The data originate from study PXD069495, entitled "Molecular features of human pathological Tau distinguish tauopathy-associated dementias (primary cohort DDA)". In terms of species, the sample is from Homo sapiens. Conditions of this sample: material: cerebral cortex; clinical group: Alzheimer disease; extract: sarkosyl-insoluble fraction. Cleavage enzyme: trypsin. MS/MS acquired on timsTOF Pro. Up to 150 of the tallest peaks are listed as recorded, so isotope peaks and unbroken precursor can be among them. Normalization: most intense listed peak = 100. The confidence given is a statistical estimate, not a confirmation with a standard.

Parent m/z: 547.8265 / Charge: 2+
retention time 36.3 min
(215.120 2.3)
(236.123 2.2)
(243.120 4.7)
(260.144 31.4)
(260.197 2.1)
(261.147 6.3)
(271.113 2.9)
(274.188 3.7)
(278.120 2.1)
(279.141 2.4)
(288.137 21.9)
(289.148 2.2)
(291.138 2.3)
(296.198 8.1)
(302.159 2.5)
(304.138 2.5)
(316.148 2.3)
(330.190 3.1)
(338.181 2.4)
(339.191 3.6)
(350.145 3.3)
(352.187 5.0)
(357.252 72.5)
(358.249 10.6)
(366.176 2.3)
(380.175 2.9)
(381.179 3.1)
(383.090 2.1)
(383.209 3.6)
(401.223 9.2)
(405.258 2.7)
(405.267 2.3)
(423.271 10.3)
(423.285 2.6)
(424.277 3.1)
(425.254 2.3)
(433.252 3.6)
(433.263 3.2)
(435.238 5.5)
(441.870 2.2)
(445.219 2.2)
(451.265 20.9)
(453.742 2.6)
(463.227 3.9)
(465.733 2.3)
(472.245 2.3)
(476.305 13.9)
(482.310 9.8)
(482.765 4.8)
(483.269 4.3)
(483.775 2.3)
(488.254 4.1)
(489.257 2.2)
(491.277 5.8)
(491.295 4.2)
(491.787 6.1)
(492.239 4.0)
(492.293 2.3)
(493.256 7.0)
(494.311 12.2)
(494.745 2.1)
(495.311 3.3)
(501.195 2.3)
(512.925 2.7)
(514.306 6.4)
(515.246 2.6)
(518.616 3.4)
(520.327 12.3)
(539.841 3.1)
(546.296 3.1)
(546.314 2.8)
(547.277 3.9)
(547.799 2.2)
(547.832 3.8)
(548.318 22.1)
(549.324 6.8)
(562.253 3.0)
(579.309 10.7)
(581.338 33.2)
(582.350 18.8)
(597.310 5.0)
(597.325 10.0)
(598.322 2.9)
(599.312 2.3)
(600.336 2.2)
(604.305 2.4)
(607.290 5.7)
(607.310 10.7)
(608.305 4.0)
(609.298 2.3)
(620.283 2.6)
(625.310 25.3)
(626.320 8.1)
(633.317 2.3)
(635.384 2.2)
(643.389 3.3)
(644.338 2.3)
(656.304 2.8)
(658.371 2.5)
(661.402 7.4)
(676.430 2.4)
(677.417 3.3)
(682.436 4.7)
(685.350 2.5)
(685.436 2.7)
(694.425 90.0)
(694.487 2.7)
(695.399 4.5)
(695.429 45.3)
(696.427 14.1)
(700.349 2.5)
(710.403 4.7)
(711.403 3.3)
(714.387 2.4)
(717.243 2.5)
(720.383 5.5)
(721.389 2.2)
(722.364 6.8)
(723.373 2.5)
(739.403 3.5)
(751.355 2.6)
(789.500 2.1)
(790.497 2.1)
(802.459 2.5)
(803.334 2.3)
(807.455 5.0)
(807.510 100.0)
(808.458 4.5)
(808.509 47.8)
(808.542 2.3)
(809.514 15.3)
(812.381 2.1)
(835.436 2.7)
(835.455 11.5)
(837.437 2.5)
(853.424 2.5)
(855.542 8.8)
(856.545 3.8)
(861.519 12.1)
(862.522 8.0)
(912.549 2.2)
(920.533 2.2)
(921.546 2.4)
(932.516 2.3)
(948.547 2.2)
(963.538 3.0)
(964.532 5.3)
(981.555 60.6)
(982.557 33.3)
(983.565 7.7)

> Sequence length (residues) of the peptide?
A total of 9 residues.

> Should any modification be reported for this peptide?
Yes, it bears propionamide on C2.

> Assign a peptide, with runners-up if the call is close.
  IC(+71.04)ILSHPIK - confident, 99%

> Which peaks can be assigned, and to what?
m/z 260.197: y2
m/z 357.252: y3
m/z 494.311: y4
m/z 581.338: y5
m/z 694.425: y6
m/z 807.510: y7
m/z 981.555: y8
m/z 491.277: y8²⁺
m/z 288.137: b2
m/z 401.223: b3
m/z 514.306: b4
m/z 835.455: b7
m/z 948.547: b8
m/z 789.500: y7-H2O
m/z 963.538: y8-H2O
m/z 964.532: y8-NH3
m/z 482.765: y8-NH3²⁺
m/z 383.209: b3-H2O
m/z 720.383: b6-H2O
m/z 260.144: a2
m/z 807.455: a7
m/z 338.181: int LSH
m/z 435.238: int LSHP
m/z 451.265: int ILSH
m/z 488.254: int C(+71.04)ILS
m/z 261.147: a2+i
m/z 483.269: y8-NH3²⁺+i
m/z 489.257: int C(+71.04)ILS+i
m/z 495.311: y4+i
m/z 695.429: y6+i
m/z 696.427: y6+2i
m/z 721.389: b6-H2O+i
m/z 790.497: y7-H2O+i
m/z 808.458: a7+i
m/z 808.509: y7+i
m/z 809.514: y7+2i
m/z 982.557: y8+i
m/z 983.565: y8+2i

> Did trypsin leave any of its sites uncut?
Missed cleavages: none.